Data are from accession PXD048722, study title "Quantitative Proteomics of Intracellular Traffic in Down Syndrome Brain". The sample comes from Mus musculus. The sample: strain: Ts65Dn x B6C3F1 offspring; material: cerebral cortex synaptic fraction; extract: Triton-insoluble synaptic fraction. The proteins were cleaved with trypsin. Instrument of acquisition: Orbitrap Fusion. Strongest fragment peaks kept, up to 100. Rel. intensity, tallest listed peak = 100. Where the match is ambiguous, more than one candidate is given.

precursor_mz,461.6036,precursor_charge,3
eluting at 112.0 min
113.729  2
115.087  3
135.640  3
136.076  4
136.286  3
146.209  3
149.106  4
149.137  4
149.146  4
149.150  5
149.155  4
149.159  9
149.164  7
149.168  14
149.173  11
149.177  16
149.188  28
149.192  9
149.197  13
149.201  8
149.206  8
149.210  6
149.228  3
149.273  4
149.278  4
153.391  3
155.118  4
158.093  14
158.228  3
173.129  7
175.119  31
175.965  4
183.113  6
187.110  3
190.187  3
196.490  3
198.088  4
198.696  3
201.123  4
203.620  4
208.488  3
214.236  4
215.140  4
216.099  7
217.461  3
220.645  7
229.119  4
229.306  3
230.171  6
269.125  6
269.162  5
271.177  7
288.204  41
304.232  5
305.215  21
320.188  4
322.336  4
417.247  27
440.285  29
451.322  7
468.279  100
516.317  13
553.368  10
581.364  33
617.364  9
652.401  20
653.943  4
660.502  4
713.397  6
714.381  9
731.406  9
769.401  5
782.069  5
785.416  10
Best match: [TMTpro]-YIANTVELR, probability 0.99
Calculated mass: 1381.7890 Da
Bond coverage: 8 of 8
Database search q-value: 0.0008
Protein: Dolichyl-diphosphooligosaccharide--protein glycosyltransferase subunit 2 (Rpn2, Q9DBG6)
Observed mass: 1381.789 Da
What each peak is: b1 at 468.279; y2 at 288.204; b2 at 581.364; y1 at 175.119; a1 at 440.285; y3 at 417.247; cleaved tag at 305.215; b3 at 652.401; y1-NH3 at 158.093; y4 at 516.317; a2 at 553.368; y7-NH3 at 785.416; y6-NH3 at 714.381; y6 at 731.406; y5 at 617.364; y2-NH3 at 271.177; internal TV-CO at 173.129; internal NT at 216.099; internal TV-H2O at 183.113; y6-H2O at 713.397; internal TV at 201.123; internal VE at 229.119; internal NT-H2O at 198.088; imm(Y) at 136.076